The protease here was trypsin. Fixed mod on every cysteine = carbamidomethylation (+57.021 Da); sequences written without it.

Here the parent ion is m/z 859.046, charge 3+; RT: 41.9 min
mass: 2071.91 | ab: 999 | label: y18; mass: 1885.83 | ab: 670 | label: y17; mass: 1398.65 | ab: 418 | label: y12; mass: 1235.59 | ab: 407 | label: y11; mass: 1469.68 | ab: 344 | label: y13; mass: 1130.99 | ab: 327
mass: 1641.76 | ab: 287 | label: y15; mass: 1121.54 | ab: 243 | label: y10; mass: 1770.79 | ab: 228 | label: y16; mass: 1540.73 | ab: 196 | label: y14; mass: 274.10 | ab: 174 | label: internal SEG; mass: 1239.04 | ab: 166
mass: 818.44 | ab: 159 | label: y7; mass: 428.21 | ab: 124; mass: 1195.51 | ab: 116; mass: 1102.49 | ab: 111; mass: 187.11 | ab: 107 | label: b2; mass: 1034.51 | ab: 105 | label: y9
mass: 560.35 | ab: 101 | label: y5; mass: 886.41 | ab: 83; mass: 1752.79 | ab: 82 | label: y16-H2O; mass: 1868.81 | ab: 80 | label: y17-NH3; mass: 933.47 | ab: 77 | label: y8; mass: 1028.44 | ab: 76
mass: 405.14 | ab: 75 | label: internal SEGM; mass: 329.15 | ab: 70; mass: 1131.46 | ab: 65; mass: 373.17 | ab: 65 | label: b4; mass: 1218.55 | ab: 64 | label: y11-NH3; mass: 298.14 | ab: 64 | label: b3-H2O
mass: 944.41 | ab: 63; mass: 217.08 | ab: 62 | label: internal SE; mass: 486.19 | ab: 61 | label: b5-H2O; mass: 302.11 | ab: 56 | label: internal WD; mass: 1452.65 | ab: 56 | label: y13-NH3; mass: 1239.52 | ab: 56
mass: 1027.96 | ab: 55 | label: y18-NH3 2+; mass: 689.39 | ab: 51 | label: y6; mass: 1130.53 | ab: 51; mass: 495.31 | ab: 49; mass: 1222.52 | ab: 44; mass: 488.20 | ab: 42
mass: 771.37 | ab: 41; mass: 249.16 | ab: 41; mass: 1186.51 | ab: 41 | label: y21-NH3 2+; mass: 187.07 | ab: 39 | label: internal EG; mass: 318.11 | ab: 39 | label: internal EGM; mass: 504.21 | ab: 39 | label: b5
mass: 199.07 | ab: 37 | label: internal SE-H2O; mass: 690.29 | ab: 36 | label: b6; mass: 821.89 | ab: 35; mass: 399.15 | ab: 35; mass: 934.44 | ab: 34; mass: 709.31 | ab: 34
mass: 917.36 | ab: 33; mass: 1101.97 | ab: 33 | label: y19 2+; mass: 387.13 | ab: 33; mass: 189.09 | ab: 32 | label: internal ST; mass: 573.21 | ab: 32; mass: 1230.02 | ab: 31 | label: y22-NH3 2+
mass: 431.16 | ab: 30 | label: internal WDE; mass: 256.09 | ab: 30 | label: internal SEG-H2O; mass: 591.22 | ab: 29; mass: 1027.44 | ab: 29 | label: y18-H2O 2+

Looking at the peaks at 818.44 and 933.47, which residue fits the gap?
Spacing 115.03 -> aspartate (D), residue mass 115.03.

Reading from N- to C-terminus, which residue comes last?
It is lysine (K).

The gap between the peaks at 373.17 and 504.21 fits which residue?
Gap 131.04: methionine (M), residue mass 131.04.

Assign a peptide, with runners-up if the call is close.
VSEGMWDETAAYNSTDEEGRVTK
Estimated confidence: 0.99
Competing matches: none close

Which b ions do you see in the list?
b2, b4, b5 and b6.

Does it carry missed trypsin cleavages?
1: after R20.

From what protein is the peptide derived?
Actin-related protein 4 (SMACR_05805, A0A8S8ZLA6), residues 336 to 358.

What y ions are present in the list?
y5, y6, y7, y8, y9, y10, y11, y12, y13, y14, y15, y16, y17, y18 and y19.